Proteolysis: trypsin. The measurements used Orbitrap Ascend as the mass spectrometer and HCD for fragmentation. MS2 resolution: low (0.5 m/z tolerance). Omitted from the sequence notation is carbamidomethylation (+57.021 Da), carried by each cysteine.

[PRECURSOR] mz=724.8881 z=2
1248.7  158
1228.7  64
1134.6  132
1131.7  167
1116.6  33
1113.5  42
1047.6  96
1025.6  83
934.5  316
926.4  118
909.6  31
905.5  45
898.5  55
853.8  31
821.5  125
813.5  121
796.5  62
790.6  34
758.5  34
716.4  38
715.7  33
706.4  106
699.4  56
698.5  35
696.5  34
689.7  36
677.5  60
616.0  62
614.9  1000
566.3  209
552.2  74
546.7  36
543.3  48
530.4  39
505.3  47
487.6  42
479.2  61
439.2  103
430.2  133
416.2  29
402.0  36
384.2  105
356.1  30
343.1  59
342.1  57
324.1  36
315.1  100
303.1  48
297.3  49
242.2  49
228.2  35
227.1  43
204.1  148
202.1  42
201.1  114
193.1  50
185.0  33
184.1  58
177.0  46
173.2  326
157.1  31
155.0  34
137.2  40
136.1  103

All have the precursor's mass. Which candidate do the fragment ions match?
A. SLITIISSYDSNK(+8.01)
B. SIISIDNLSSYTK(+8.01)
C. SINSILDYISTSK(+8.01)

SINSILDYISTSK(+8.01), candidate C. Ion types: b and y; matched: 4 for A, 4 for B and 14 for C.

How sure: confident
Fragment ions: 155.0 (y1) | 242.2 (y2) | 343.1 (y3) | 430.2 (y4) | 543.3 (y5) | 706.4 (y6) | 821.5 (y7) | 934.5 (y8) | 1047.6 (y9) | 1134.6 (y10) | 1248.7 (y11) | 201.1 (b2) | 315.1 (b3) | 1116.6 (y10-18) | 184.1 (b2-17) | 297.3 (b3-18) | 384.2 (b4-18) | 173.2 (a2) | 136.1 (imm(Y))